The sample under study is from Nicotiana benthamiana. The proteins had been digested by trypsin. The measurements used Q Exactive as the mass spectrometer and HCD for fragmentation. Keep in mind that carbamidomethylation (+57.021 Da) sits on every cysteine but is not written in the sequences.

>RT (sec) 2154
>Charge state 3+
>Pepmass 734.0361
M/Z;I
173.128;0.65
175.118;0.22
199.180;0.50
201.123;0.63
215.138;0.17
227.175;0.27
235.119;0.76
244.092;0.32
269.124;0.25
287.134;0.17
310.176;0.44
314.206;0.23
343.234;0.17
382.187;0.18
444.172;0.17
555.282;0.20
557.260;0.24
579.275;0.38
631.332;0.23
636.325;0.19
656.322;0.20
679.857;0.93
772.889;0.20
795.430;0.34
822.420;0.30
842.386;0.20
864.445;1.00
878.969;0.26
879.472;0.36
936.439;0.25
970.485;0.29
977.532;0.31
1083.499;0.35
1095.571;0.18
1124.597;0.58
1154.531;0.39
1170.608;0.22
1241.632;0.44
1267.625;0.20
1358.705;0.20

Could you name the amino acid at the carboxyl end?
Lysine, written K.

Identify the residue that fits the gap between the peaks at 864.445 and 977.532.
Measured gap 113.087 versus residue mass 113.084: a match to leucine or isoleucine (L/I).

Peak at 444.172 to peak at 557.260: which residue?
A gap of 113.088 fits leucine or isoleucine (L/I), residue mass 113.084.

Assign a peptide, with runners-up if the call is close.
AN(deam)GAELVADPHFLPATAVDYK
Certainty: secure

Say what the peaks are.
310.176	y2
864.445	y8
977.532	y9
1124.597	y10
631.332	y11 2+
1358.705	y12
679.857	y12 2+
772.889	y14 2+
822.420	y15 2+
878.969	y16 2+
244.092	b3
444.172	b5
557.260	b6
656.322	b7
842.386	b9
970.485	y18-NH3 2+
235.119	internal-PH
382.187	internal-PHF
879.472	y16 2+ M+1

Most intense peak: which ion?
m/z 864.445 is due to y8, that is, the last 8 residues (PATAVDYK), charge 1+.

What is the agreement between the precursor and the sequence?
By calculation the m/z is 734.0355, which means an error of +0.8 ppm.

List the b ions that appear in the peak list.
b3, b5, b6, b7 and b9.